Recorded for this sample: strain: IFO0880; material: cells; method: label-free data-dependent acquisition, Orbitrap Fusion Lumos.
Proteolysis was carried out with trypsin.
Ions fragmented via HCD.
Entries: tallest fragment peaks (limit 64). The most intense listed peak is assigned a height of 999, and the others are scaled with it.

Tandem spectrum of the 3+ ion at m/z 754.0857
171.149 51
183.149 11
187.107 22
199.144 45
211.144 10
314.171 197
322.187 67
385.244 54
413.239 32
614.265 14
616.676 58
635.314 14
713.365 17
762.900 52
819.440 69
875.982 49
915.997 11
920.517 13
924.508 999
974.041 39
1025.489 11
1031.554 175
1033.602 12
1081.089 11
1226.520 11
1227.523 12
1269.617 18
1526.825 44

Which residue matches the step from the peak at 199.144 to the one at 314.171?
Gap 115.027: aspartate (D), residue mass 115.027.

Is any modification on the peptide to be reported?
No reportable modification.

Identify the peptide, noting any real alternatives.
* VVDVPLIVRPPSPAANTPDFR (confident)

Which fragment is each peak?
| m/z | ion |
|---|---|
| 171.15 | a2+ |
| 183.15 | int. PL-CO |
| 199.14 | b2+ |
| 211.14 | int. PL |
| 314.17 | b3+ |
| 322.19 | y2+ |
| 385.24 | a4+ |
| 413.24 | b4+ |
| 635.31 | y5+ |
| 713.37 | y13++ |
| 762.90 | y14++ |
| 819.44 | y15++ |
| 875.98 | y16++ |
| 916.00 | y17-NH3++ |
| 924.51 | y17++ |
| 974.04 | y18++ |
| 1031.55 | y19++ |
| 1081.09 | y20++ |
| 1269.62 | y12+ |

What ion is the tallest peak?
m/z 924.508 is y17++: the last 17 residues (PLIVRPPSPAANTPDFR), charge 2+.

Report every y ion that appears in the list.
y2, y5, y12, y13, y14, y15, y16, y17, y18, y19 and y20.

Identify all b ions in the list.
b2, b3 and b4.

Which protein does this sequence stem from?
BY PROTMAP: gi|472584037|gb|EMS21653.1| L-arabinokinase [Rhodosporidium toruloides NP11] gi|647400321|emb|CDR45695.1| RHTO0S11e03422g1_1 [Rhodosporidium toruloides] (FGENESH: predicted gene_3.128, A0A0K3CF54, Rhodotorula toruloides), residues 256 to 276.